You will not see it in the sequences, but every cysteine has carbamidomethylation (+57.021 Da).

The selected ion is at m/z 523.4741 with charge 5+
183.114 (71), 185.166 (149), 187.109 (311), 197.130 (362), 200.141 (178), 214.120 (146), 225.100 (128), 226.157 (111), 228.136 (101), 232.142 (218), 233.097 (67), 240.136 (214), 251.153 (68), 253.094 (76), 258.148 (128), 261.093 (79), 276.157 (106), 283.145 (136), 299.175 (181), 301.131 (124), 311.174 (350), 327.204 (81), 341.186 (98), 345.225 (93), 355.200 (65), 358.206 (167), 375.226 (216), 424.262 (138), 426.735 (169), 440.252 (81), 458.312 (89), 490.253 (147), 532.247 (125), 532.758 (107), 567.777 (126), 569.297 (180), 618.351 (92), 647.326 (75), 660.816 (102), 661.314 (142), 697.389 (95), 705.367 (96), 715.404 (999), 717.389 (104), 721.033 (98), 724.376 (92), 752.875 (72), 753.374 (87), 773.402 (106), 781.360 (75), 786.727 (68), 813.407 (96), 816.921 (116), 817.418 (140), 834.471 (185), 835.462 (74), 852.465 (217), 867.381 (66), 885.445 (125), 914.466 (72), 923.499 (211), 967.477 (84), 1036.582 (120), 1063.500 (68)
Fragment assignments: y2 +EK 276.157 | y3 +V 375.226 | y4 +D 490.253 | y5 +K 618.351 | y6 +P 715.404 | y6 2+ 358.206 | y7 +H 852.465 | y7 2+ 426.735 | y8 +A 923.499 | y9 +L 1036.582 | y13 2+ 773.402 | y14 2+ +S 816.921 | y15 2+ +H 885.445 | b2 +VS 187.109 | b3 +A 258.148 | b4 +P 355.200 | y6-H2O 697.389 | b3-H2O 240.136 | a4 327.204 | internal PV 197.130 | internal NL-CO 200.141 | internal VN 214.120 | internal HS 225.100 | internal PK 226.157 | internal NL 228.136 | internal HD 253.094 | internal YH 301.131 | internal PVN 311.174 | internal PKD 341.186 | internal PVNL 424.262 | internal PKDV 440.252 | internal PKDVE 569.297 | y14 2+ iso1 817.418
What it could be:
1. VSAPVNLYHSHDAWLAHPKDVEK (prob. 0.99)
Mods: none
Chemical formula: C119H177N33O34
Matched intensity: 65%
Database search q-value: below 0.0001
Protein: Egg-specific protein (693022, Q17219)
Organism: Bombyx mori
Precursor neutral mass: 2612.334 Da

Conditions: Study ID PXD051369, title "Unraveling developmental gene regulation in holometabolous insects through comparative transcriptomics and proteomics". Sample from Bombyx mori. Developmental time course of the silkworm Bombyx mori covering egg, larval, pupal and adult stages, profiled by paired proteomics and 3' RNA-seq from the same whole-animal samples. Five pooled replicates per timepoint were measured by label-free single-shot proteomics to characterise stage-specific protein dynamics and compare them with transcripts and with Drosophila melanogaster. Experimental condition: material: whole animal; time: egg, freshly laid (white); stage: egg. Digestion was done with trypsin. The fragmentation method was HCD, and the measurements were made on Orbitrap Exploris 480.